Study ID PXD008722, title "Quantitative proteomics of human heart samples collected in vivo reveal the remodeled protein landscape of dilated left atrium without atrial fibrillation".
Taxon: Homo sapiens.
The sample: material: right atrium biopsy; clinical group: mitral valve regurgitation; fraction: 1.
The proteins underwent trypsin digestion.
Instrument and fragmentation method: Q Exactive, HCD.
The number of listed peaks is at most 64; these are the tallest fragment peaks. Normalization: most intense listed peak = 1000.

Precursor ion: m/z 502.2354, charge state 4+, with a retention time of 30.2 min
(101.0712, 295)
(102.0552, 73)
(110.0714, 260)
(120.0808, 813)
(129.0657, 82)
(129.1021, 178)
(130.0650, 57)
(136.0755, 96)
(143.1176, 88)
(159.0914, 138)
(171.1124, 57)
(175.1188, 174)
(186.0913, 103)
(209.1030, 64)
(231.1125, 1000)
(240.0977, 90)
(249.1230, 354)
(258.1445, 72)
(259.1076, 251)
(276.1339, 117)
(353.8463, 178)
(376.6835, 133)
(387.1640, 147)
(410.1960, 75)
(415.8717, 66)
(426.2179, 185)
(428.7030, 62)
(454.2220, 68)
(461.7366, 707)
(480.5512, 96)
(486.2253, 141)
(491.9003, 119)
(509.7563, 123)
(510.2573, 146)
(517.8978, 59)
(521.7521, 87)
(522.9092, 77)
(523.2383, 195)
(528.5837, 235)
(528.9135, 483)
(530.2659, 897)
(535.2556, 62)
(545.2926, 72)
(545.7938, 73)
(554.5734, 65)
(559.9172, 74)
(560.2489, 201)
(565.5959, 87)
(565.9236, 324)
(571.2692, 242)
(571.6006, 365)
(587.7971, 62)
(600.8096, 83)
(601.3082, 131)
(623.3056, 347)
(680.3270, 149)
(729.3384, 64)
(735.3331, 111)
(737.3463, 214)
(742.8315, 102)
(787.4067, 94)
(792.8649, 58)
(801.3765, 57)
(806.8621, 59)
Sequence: EFQQNNWHAVGC(cam)GFRR [99%]
Modifications: carbamidomethylation on C12; Error: -0.0 ppm; Backbone bonds with an ion: 9 of 15; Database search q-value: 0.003; Protein match: Methionine adenosyltransferase 2 subunit beta (MAT2B, Q9NZL9); Protein positions: 47-62; Measured neutral mass: 2004.912 Da
Matched peaks: 101.07 (Q immonium); 102.06 (a1); 110.07 (H immonium); 120.08 (F immonium); 143.12 (int(AV-CO)); 159.09 (W immonium); 171.11 (int(AV)); 175.12 (y1); 209.10 (int(HA)); 249.12 (a2); 259.11 (b2-H2O); 276.13 (int(FQ)); 353.85 (y9+++); 376.68 (y6++); 387.16 (b3-H2O); 415.87 (y10+++); 426.22 (y7++); 461.74 (y8++); 491.90 (y12+++); 521.75 (y9-NH3++); 530.27 (y9++); 623.31 (y10++); 680.33 (y11++); 735.33 (y6-NH3); 737.35 (y12++); 792.86 (y13-NH3++); 801.38 (y13++)